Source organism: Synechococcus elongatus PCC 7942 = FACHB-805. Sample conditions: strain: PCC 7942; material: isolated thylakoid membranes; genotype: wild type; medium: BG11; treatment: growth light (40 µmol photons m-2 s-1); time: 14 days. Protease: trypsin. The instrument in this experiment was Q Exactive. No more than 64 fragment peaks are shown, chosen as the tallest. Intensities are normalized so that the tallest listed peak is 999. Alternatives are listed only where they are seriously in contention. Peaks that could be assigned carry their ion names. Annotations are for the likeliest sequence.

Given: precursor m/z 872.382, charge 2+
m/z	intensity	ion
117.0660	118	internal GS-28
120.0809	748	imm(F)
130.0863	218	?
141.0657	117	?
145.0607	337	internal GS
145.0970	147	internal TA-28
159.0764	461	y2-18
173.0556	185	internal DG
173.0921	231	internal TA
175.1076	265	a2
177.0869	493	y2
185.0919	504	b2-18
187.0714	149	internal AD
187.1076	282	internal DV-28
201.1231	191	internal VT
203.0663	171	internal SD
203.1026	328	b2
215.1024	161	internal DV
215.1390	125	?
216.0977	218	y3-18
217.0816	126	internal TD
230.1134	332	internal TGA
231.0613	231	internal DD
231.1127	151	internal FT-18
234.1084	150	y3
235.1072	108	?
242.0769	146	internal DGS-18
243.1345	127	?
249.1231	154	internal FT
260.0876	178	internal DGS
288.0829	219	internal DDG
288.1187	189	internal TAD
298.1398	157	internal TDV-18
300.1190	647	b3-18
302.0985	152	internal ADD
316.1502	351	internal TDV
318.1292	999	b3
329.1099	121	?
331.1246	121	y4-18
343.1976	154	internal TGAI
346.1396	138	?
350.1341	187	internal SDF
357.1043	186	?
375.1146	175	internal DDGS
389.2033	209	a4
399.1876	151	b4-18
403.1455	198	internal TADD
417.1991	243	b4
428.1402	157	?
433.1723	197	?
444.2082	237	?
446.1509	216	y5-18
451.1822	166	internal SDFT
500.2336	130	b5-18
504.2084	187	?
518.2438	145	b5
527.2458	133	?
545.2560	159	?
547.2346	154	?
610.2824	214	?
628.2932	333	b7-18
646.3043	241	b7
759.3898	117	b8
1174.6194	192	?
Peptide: TTDVTGAISDFTADDGSA, strong, 90%
Theoretical neutral mass: 1742.7483 Da | Bonds covered: 8 of 17 | From protein: Elongation factor Tu (tuf, P33171) | Organism: Synechococcus elongatus | Measured neutral mass: 1742.749 Da | Specificity: one end was not made by the enzyme | Stretches of unproven order: G6-A7, S9-D15, S17-A18